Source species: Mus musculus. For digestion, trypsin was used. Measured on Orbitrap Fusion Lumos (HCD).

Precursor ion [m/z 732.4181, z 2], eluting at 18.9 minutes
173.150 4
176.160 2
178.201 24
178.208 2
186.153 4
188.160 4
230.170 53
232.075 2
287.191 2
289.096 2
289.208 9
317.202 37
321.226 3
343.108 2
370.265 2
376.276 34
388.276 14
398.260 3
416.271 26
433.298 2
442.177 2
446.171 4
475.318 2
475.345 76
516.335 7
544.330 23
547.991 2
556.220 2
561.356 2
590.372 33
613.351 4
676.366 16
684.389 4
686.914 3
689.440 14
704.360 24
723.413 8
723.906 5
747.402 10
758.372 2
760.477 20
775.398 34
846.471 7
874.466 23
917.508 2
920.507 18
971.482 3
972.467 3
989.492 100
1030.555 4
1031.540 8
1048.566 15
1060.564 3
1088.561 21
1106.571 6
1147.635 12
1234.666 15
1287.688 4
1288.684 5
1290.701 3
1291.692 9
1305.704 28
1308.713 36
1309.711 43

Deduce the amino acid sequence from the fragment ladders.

Neutral mass 1462.822 Da (precursor m/z 732.4181, 2+).

In the y series, reading runs from the C-terminus and begins at water plus a proton (19.018):
y1 376.276: +357.258 = K(+229.16)
y2 475.345: +99.069 = V
y3 590.372: +115.027 = D
y4 689.440: +99.068 = V
y5 760.477: +71.037 = A
y6 920.507: +160.030 = C(+57.02)
y7 1048.566: +128.059 = Q
y8 1147.635: +99.069 = V
Intact peptide (MH+) less the final y ion: 316.19 = S with the terminal +229.16

Reading the b ions from the N-terminus, with a proton (1.007) as the start:
b1 317.202: +316.195 = S with the terminal +229.16
b2 416.271: +99.069 = V
b3 544.330: +128.059 = Q
b4 704.360: +160.030 = C(+57.02)
b5 775.398: +71.038 = A
b6 874.466: +99.068 = V
b7 989.492: +115.026 = D
b8 1088.561: +99.069 = V
Interval from the last b ion to the full peptide (MH+ less H2O): 357.26 = K(+229.16)

The assignment is (+229.16)-SVQC(+57.02)AVDVK(+229.16), and calculation gives its mass as 1462.822 Da.

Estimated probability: 99%
Marked peaks: y1 376.276, y2 475.345, y3 590.372, y4 689.440, y5 760.477, y6 920.507, y7 1048.566, y8 1147.635, b1 317.202, b2 416.271, b3 544.330, b4 704.360, b5 775.398, b6 874.466, b7 989.492, b8 1088.561, y7-H2O 1030.555, y7-NH3 1031.540, b2-H2O 398.260, b5-NH3 758.372, b7-H2O 971.482, b7-NH3 972.467, a1 289.208, a2 388.276, a3 516.335, a4 676.366, a5 747.402, a6 846.471, a8 1060.564, parent-H2O(2+) 723.413, parent-NH3(2+) 723.906, int. C(+57.02)A 232.075, int. QC(+57.02) 289.096, int. C(+57.02)AVD 446.171, intact tag 230.170